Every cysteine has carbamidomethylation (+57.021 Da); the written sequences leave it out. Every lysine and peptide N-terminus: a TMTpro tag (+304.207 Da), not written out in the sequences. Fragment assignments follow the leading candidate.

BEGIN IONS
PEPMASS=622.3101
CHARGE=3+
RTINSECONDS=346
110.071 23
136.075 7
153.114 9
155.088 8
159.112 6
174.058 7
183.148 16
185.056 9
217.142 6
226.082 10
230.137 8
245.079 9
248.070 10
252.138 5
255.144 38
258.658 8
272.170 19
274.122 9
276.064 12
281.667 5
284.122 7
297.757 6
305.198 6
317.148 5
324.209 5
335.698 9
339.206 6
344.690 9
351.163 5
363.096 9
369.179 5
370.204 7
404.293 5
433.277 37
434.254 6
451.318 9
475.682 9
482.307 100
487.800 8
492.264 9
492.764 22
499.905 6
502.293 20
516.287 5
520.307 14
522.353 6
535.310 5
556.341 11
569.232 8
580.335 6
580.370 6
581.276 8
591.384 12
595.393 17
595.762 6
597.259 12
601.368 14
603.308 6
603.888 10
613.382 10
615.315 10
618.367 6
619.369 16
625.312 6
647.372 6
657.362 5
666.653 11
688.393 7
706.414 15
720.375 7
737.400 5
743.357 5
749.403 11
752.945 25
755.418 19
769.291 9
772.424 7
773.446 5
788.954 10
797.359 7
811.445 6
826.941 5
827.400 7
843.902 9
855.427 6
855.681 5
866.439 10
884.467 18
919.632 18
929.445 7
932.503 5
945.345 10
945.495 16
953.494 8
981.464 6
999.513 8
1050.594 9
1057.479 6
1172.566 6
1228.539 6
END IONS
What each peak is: 272.170 [y(2) +PR], 482.307 [y(4) +PL], 595.393 [y(5) +I], 755.418 [y(6) +C], 884.467 [y(7) +E], 433.277 [b(1) +Q], 520.307 [b(2) +S], 619.369 [b(3) +V], 706.414 [b(4) +S], 866.439 [b(5) +C], 981.464 [b(6) +D], 255.144 [y(2)-NH3], 1228.539 [y(10)-H2O], 502.293 [b(2)-H2O], 601.368 [b(3)-H2O], 688.393 [b(4)-H2O], 591.384 [a(3)], 363.096 [internal SCD]
Putative peptide: QSVSCDECIPLPR
Probability: 0.99
PTMs: only the fixed ones | Elemental formula: C71[13C]7H130N20[15N]2O26S2 | Calculated mass: 1863.9144 Da | Error: -3.2 ppm | Source protein: Serine/threonine-protein phosphatase 2A activator (PTPA, Q15257) | Location: 87-99

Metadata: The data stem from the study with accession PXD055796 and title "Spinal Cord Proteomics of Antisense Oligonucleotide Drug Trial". Source species: Homo sapiens. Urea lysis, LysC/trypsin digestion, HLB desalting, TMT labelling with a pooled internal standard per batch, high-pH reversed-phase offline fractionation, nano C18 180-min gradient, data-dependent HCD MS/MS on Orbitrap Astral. Recorded for this sample: run type: fraction series; material: spinal cord tissue; extract: high-pH reversed-phase peptide fraction; fraction: 58. Digestion was done with trypsin. Note that the data were acquired on Orbitrap Astral with HCD fragmentation.